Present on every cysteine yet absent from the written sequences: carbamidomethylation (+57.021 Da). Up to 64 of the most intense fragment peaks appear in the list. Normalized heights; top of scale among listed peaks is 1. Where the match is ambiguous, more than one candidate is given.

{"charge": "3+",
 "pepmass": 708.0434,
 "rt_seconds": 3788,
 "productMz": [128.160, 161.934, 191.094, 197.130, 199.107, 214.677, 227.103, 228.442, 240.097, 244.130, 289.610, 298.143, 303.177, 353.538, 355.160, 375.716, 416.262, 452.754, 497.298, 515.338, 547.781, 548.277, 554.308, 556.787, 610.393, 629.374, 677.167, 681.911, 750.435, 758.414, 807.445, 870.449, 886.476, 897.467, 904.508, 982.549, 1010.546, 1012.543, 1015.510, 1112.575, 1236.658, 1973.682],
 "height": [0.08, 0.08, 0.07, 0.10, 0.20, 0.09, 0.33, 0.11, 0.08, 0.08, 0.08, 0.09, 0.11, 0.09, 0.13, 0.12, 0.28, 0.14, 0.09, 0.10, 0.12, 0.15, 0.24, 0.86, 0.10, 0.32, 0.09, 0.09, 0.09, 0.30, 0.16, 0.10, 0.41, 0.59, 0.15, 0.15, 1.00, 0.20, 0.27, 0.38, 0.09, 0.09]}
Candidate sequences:
* KGPTLLDGDLPEQENVLQR - 0.99
Modifications: none; Formula: C91H152N26O32; Theoretical neutral mass: 2121.1066 Da; Matched intensity: 71%; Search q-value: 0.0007; Peptide ends: one end was not made by the enzyme
Peak annotations: internal PT 199.107; internal PE 227.103; y2 303.177; internal PEQ 355.160; y3 416.262; y4 515.338; y9-H2O^2 547.781; y9-NH3^2 548.277; b11^2 554.308; y9^2 556.787; b6 610.393; y5 629.374; y6 758.414; y7 886.476; b9 897.467; b10 1010.546; y8 1015.510; y9 1112.575; b12 1236.658

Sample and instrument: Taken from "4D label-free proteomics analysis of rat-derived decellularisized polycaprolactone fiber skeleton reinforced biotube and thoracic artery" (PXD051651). Origin (species): Rattus norvegicus. The study profiles the proteins in two decellularized rat-derived scaffolds to judge their capacity to induce vascular regeneration as vascular grafts. It compares a decellularized polycaprolactone fiber skeleton reinforced biotube with decellularized thoracic artery using label-free proteomics. Peptides were produced with trypsin as the protease. The peptide ions were fragmented by HCD; the mass spectrometer was Orbitrap Fusion.